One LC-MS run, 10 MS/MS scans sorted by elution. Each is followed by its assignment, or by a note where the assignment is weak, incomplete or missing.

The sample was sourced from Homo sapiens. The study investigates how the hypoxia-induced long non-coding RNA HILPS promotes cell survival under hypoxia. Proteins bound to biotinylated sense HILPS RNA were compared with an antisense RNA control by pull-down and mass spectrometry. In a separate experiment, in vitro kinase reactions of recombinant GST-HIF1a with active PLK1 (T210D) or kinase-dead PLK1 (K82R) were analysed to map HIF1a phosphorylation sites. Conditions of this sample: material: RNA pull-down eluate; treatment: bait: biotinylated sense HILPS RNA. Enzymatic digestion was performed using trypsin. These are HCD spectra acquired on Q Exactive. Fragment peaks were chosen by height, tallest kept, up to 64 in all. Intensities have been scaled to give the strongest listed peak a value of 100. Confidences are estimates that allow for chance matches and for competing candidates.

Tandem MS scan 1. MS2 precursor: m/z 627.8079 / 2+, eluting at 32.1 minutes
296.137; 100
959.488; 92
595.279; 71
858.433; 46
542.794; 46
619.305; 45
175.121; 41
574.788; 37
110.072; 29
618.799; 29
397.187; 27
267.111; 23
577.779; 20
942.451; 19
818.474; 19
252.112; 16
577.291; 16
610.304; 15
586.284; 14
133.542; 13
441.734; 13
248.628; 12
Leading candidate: TH[Carbamidomethyl]TTMSGVAHR
Confidence in the match: unlikely, 35%
Labelled peaks:
110.072,immonium H
175.121,y1
296.137,b2
397.187,b3
577.291,y10++
618.799,parent-H2O++
619.305,parent-NH3++
858.433,y8
942.451,y9-NH3
959.488,y9

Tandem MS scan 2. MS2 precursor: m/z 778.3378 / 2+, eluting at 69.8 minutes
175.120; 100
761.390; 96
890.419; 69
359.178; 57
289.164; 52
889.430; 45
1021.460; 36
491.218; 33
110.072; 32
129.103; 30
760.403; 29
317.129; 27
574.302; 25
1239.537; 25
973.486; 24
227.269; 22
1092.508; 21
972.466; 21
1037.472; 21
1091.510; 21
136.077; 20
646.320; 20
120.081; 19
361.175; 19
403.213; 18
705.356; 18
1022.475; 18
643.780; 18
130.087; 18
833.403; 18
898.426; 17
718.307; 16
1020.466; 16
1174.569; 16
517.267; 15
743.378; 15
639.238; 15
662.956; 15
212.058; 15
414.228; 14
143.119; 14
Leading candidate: MGQM[Oxidation]AMGGAMGIN[Deamidated]NR
Confidence in the match: likely, 75%
Alternatives: MGQM[Oxidation]AMGGAMGINN[Deamidated]R, unlikely, 10%
The peaks do not settle the modification site.
Organism: Homo sapiens
Labelled peaks for the leading candidate:
175.120,y1
289.164,y2
317.129,b3
517.267,y4
574.302,y5
833.403,y8
890.419,y9
1021.460,y10
1092.508,y11
1239.537,y12

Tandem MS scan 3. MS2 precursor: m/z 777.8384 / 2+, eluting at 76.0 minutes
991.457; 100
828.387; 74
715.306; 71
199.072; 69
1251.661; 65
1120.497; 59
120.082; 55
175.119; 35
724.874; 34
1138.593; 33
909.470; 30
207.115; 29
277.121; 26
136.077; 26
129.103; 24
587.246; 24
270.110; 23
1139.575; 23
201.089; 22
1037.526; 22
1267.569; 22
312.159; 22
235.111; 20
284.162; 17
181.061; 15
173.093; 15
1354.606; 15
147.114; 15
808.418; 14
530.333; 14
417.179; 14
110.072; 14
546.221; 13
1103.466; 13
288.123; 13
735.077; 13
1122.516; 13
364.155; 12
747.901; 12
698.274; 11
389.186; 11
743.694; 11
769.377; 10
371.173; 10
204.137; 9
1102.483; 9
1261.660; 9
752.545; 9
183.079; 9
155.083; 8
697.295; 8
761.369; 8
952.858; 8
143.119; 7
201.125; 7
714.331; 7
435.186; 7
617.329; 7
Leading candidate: EASFEYLQN[Ammonia-loss]EGER
Confidence in the match: likely, 70%
Labelled peaks:
120.082,immonium F
136.077,immonium Y
173.093,a2
175.119,y1
183.079,b2-H2O
201.089,b2
207.115,SF-CO internal
235.111,SF internal
270.110,b3-H2O
277.121,FE internal
288.123,b3
364.155,SFE internal
417.179,b4-H2O
435.186,b4
546.221,b5-H2O
587.246,y5
697.295,y6-H2O
698.274,y6-NH3
715.306,y6
828.387,y7
991.457,y8
1102.483,y9-H2O
1103.466,y9-NH3
1120.497,y9
1267.569,y10
1354.606,y11

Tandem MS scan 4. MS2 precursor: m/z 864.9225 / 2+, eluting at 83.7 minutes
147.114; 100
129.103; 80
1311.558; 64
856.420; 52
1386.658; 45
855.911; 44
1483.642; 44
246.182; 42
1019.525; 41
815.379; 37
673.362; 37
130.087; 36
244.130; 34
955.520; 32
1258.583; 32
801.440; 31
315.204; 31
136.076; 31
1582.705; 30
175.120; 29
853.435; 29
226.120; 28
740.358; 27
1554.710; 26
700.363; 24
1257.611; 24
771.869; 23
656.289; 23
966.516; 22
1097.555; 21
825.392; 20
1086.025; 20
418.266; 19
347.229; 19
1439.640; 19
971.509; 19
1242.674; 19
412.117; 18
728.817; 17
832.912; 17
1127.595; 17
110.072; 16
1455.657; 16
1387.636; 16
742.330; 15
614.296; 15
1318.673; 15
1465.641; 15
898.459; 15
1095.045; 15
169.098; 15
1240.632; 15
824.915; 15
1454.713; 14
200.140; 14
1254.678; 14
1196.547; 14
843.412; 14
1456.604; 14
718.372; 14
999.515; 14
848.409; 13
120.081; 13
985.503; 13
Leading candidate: VSGVEC[Carbamidomethyl]MIIANDATVK with a sodium ion in place of a proton (+21.982 Da) (unlocalised)
Confidence in the match: probable, 90%
Organism: Homo sapiens
Labelled peaks:
129.103,y1-H2O
130.087,y1-NH3
147.114,y1
169.098,b2-H2O
226.120,b3-H2O
244.130,b3
246.182,y2
347.229,y3
418.266,y4
740.358,y7
771.869,y14++
815.379,y15++
853.435,y8
855.911,parent-H2O++
856.420,parent-NH3++
966.516,y9
1097.555,y10
1257.611,y11
1311.558,b12
1386.658,y12
1455.657,a14
1465.641,b14-H2O
1483.642,b14
1582.705,b15

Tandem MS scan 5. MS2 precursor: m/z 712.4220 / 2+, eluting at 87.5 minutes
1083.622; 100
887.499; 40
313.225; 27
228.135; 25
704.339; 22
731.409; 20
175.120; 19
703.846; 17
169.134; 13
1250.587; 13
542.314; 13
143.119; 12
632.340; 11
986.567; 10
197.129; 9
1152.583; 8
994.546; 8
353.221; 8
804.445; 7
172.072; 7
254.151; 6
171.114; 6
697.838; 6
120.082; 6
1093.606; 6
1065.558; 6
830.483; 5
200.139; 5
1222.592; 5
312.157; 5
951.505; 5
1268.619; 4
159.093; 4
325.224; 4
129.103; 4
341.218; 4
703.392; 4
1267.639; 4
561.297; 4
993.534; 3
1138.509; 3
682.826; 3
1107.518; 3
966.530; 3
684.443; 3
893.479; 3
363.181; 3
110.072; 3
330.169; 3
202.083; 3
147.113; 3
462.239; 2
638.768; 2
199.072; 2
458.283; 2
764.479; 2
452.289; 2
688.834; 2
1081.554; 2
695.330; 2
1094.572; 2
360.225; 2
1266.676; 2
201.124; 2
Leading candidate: LGGIPVGVVAVE[Carbamidomethyl]TR
Confidence in the match: likely, 75%
Labelled peaks:
143.119,a2
169.134,PV-CO internal
171.114,b2
175.120,y1
197.129,PV internal
200.139,a3
228.135,b3
254.151,PVG internal
313.225,a4
341.218,b4
353.221,PVGV internal
452.289,PVGVV internal
542.314,y10++
561.297,y4
632.340,y5
731.409,y6
830.483,y7
887.499,y8
986.567,y9
1083.622,y10

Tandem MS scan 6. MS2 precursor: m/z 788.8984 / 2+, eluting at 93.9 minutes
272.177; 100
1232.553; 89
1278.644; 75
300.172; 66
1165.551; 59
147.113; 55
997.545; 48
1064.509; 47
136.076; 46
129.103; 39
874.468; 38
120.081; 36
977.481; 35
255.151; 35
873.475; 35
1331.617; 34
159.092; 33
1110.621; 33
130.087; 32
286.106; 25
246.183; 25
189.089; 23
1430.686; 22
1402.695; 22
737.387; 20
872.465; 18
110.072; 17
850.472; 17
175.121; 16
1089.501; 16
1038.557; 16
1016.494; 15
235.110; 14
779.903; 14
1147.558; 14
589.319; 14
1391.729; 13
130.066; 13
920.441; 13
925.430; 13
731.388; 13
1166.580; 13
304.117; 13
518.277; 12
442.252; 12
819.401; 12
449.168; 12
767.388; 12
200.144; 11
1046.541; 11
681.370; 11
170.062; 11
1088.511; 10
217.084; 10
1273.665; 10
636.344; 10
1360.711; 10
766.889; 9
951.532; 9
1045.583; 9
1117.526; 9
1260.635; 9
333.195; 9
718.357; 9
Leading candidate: DTSYLFITGPDVVK + a sodium ion in place of a proton (+21.982 Da) (site open)
Confidence in the match: probable, 90%
Organism: Homo sapiens
Labelled peaks:
120.081,immonium F
129.103,y1-H2O
130.087,y1-NH3
136.076,immonium Y
147.113,y1
189.089,a2
217.084,b2
246.183,y2
286.106,b3-H2O
304.117,b3
449.168,b4-H2O
636.344,y6
731.388,y13++
737.387,y7
779.903,parent-H2O++
850.472,y8
997.545,y9
1110.621,y10
1232.553,b11
1331.617,b12
1360.711,y12
1402.695,a13
1430.686,b13

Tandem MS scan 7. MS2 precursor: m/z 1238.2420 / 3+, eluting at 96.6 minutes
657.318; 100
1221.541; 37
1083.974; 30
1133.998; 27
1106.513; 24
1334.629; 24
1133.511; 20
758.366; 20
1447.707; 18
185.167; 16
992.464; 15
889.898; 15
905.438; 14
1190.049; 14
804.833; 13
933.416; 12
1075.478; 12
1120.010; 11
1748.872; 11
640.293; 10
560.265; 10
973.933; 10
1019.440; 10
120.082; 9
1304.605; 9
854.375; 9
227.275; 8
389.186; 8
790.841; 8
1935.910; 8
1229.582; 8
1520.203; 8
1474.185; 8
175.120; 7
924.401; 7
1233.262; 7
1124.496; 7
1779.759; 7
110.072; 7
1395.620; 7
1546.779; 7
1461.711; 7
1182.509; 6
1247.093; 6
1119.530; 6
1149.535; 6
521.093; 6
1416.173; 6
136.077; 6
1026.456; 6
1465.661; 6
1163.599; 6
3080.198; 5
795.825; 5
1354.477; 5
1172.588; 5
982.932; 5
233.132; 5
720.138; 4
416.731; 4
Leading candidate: MSFSSNLN[Deamidated]HYGMTHVASVSDVLLDNSFTPPC[Carbamidomethyl]QR
Confidence in the match: possible, 45%
Alternatives: MSFSSN[Deamidated]LNHYGMTHVASVSDVLLDNSFTPPC[Carbamidomethyl]QR, possible, 45%
The peaks do not settle the modification site.
Organism: Homo sapiens
Labelled peaks for the leading candidate:
110.072,immonium H
120.082,immonium F
136.077,immonium Y
175.120,y1
560.265,y4
640.293,y5-NH3
657.318,y5
758.366,y6
795.825,b14-H2O++
804.833,b14++
854.375,b15++
889.898,b16++
905.438,y7
924.401,b17-H2O++
933.416,b17++
973.933,b18-H2O++
982.932,b18++
992.464,y8
1019.440,b9
1026.456,b19++
1083.974,b20++
1106.513,y9
1124.496,b21-H2O++
1133.511,b21++
1182.509,b10
1190.049,b22++
1221.541,y10
1334.629,y11
1395.620,b26-H2O++
1416.173,y25++
1447.707,y12
1520.203,b28-NH3++
1546.779,y13

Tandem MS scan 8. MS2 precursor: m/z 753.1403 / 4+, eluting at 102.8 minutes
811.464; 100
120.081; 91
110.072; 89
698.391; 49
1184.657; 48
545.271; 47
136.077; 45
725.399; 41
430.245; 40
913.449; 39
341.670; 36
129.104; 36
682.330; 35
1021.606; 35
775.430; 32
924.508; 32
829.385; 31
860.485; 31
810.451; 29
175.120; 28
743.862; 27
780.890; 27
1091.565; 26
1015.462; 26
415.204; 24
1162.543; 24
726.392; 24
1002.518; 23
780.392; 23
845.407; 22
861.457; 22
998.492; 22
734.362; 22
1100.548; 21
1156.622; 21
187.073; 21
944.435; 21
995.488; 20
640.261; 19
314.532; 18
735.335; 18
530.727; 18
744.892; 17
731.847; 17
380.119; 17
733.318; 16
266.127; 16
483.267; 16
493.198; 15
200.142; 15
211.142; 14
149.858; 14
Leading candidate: AREDLLLPIYHQVAVQ[Deamidated]FADFHDTPGR
Confidence in the match: possible, 50%
Alternatives: AREDLLLPIYHQ[Deamidated]VAVQFADFHDTPGR, unlikely, 30%; AREDLLLPIYHQVAVQFADFHDTPGR at M+1, unlikely, 5%
Organism: Homo sapiens
Labelled peaks for the leading candidate:
110.072,immonium H
120.081,immonium F
136.077,immonium Y
175.120,y1
187.073,AD internal
266.127,HQ internal
341.670,y6++
415.204,y7++
430.245,y4
545.271,y5
682.330,y6
698.391,b6
725.399,b12++
780.890,y14++
810.451,b14++
811.464,b7
829.385,y7
913.449,y16++
924.508,b16++
944.435,y8
1015.462,y9
1021.606,b9
1162.543,y10
1184.657,b10

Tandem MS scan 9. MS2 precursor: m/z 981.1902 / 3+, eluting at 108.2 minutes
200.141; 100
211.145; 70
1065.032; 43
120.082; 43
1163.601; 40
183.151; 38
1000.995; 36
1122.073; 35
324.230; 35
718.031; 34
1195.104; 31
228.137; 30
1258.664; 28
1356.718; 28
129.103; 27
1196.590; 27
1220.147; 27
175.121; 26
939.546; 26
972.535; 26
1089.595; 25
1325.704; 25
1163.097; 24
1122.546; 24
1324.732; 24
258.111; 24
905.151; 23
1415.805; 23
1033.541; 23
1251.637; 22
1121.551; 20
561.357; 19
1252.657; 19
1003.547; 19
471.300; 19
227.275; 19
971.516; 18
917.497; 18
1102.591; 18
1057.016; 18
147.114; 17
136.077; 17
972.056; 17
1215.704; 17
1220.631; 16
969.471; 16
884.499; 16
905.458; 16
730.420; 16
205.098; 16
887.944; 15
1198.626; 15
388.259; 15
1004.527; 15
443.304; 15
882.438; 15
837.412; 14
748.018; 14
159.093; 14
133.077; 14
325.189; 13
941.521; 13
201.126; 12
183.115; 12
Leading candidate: NIPLLFLQNITGFM[Oxidation]VGREYEAEGIAK at M+2
Confidence in the match: probable, 90%
Modifications: oxidation on M14
Organism: Homo sapiens
Labelled peaks:
120.082,immonium F
129.103,y1-H2O
136.077,immonium Y
147.114,y1
200.141,a2
201.126,y2-NH3
228.137,b2
258.111,AEG internal
324.230,IPL internal
325.189,b3
388.259,y4
471.300,PLLF internal
1000.995,y18++
1065.032,y19++
1195.104,y21++
1251.637,y22++
1356.718,y24++

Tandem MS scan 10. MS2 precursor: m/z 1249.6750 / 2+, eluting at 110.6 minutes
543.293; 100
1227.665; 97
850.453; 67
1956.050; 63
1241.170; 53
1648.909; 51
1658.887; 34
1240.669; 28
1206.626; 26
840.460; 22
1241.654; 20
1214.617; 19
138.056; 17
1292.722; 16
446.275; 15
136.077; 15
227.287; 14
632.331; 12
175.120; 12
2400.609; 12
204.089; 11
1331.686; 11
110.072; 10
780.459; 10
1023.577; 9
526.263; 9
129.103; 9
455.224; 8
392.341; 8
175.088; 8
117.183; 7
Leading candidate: [Carbamidomethyl]-TLRDPSLPLLELQDIMTSVSGR
Confidence in the match: unlikely, 35%
Labelled peaks:
175.120,y1
526.263,b4-NH3
543.293,b4
840.460,b7
850.453,y8
1206.626,y11
1240.669,parent-H2O++
1241.170,parent-NH3++
1292.722,b11
1648.909,b14
1658.887,y15
1956.050,y18